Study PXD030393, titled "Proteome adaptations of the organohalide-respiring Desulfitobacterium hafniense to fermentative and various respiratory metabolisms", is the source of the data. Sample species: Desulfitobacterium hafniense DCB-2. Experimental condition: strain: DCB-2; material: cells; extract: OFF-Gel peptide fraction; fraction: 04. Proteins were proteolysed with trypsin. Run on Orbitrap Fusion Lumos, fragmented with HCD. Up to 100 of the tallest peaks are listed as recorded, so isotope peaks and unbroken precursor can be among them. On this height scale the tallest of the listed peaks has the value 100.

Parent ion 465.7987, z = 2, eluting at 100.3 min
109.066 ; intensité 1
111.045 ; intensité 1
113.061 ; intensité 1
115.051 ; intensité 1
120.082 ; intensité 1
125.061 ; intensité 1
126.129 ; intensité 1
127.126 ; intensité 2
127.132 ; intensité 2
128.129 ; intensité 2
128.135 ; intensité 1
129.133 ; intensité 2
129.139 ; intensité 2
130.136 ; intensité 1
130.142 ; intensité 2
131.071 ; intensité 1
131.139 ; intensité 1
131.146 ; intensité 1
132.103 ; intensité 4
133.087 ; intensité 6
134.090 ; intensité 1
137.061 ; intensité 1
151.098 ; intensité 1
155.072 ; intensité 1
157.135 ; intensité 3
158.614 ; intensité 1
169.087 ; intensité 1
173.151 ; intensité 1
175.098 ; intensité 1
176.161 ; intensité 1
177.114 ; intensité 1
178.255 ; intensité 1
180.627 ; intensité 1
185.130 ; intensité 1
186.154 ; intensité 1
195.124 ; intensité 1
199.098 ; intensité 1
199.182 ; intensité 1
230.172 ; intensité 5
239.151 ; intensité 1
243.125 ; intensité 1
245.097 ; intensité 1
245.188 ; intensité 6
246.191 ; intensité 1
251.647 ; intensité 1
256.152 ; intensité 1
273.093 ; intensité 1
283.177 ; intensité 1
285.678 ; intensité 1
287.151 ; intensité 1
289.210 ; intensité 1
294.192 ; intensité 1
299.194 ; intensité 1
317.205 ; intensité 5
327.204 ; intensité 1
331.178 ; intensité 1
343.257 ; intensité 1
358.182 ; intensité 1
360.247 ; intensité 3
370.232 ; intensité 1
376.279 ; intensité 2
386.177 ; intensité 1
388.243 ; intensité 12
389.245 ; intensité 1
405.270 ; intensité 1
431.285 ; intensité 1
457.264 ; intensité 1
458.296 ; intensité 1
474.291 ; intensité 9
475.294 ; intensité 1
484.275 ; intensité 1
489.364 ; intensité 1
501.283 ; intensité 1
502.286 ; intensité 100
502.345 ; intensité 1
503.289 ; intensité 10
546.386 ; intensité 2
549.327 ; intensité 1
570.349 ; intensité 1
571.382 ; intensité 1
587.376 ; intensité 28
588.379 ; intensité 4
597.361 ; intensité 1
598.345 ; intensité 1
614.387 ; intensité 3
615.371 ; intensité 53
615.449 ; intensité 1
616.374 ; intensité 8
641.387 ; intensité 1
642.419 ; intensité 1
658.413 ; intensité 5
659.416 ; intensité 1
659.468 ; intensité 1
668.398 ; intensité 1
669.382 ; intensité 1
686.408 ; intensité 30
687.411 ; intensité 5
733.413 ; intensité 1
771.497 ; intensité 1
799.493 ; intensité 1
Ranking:
1. [+229.1629]-SANIALL (99%)
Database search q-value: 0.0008
Species: Desulfitobacterium hafniense
Measured neutral mass: 929.583 Da
Residues the ladder does not order: none
Fragment matches: 126.129 [reporter], 127.126 [reporter], 127.132 [reporter], 128.129 [reporter], 128.135 [reporter], 129.133 [reporter], 129.139 [reporter], 130.136 [reporter], 130.142 [reporter], 131.139 [reporter], 131.146 [reporter], 132.103 [y1], 157.135 [int IA-28], 185.130 [int IA], 230.172 [intact tag], 245.188 [y2], 246.191 [y2+i], 289.210 [a1], 317.205 [b1], 360.247 [a2], 370.232 [b2-18], 388.243 [b2], 389.245 [b2+i], 474.291 [a3], 475.294 [a3+i], 484.275 [b3-18], 502.286 [b3], 503.289 [b3+i], 587.376 [a4], 588.379 [a4+i], 597.361 [b4-18], 598.345 [b4-17], 614.387 [y6], 615.371 [b4], 616.374 [b4+i], 658.413 [a5], 659.416 [a5+i], 668.398 [b5-18], 669.382 [b5-17], 686.408 [b5], 687.411 [b5+i], 771.497 [a6], 799.493 [b6]